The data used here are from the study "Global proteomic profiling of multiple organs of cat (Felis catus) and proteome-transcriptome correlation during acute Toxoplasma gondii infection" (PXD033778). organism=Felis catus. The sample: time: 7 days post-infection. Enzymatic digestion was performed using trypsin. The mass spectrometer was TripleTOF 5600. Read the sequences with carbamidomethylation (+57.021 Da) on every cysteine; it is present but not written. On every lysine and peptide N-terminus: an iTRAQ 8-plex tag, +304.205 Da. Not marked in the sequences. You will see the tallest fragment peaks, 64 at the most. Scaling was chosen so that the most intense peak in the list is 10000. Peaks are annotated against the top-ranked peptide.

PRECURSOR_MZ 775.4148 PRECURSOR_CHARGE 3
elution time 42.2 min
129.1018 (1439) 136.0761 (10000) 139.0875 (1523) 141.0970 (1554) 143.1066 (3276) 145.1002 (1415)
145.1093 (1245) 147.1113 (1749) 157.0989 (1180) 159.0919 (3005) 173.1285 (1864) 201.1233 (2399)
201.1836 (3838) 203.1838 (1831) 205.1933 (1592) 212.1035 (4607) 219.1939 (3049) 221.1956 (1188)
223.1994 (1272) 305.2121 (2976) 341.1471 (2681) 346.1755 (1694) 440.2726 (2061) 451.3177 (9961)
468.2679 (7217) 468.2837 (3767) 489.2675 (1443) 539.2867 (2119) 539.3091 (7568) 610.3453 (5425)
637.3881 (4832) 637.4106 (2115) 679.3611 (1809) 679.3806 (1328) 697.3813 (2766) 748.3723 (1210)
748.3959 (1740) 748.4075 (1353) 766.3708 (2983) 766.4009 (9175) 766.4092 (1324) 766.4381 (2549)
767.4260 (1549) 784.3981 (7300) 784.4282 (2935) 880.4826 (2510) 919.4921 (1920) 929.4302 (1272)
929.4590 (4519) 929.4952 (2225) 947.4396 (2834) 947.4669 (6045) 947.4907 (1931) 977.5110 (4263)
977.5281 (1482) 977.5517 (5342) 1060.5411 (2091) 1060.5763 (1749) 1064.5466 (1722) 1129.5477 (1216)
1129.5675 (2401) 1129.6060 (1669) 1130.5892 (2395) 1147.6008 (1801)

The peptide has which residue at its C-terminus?
Lysine, i.e. K.

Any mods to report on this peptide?
No, nothing to report.

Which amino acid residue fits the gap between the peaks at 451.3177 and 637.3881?
gap=186.0704; residue=tryptophan (W); residue mass=186.0793

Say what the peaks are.
mz,ion
451.32,y1
637.39,y2
766.44,y3
880.48,y4
977.53,y5
489.27,y5^2+
1064.55,y6
468.28,b1
539.31,b2
610.35,b3
697.38,b4
784.43,b5
947.47,b6
1060.58,b7
1147.60,b8
679.38,b4-H2O
766.40,b5-H2O
929.46,b6-H2O
1129.57,b8-H2O
440.27,a1
173.13,int LS-CO
201.12,int LS
212.10,int PN
341.15,int PNE
136.08,imm Y
159.09,imm W
305.21,intact tag

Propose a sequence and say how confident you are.
  YAASSYLSLSPNEWK (prob. 99%)

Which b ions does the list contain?
b1, b2, b3, b4, b5, b6, b7 and b8.

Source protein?
Ig-like domain-containing protein (A0ABI7XRD6), residues 66 to 80 (other genes whose proteins hold it: 17).